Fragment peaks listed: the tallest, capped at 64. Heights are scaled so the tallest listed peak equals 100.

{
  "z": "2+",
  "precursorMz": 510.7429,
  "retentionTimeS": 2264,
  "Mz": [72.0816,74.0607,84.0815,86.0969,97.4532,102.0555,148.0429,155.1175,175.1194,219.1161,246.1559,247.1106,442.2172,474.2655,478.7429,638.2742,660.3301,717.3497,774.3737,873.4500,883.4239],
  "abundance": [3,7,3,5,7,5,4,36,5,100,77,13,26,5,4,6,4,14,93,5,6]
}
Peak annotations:
mz,ion
72.08,immonium V
86.10,immonium L/I
102.06,immonium E
175.12,y1
219.12,a2
246.16,y2
247.11,b2
474.27,y4
478.74,prec-CH4SO++
660.33,y6
717.35,y7
774.37,y8
873.45,y9
Candidate sequences:
#1 M[Oxidation]VGGGELDAR (almost certain, 99%)
Mods: oxidation on M1; Molecular formula: C40H69N13O16S; Matched intensity: 78%; Bond coverage: 7 of 9; Protein match: Uncharacterized protein (CHLRE_11g482001v5, A0A2K3D8S7)

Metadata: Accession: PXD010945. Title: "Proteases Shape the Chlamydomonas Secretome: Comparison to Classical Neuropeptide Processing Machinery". The sample was obtained from Chlamydomonas reinhardtii. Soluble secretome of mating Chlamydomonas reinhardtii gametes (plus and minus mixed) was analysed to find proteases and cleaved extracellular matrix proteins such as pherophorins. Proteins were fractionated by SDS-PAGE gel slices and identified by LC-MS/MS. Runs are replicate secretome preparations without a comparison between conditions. Sample details: material: soluble secretome of mating gametes; extract: SDS-PAGE gel slice, tryptic digest. Proteolytic enzyme: trypsin. Which instrument? Orbitrap Fusion.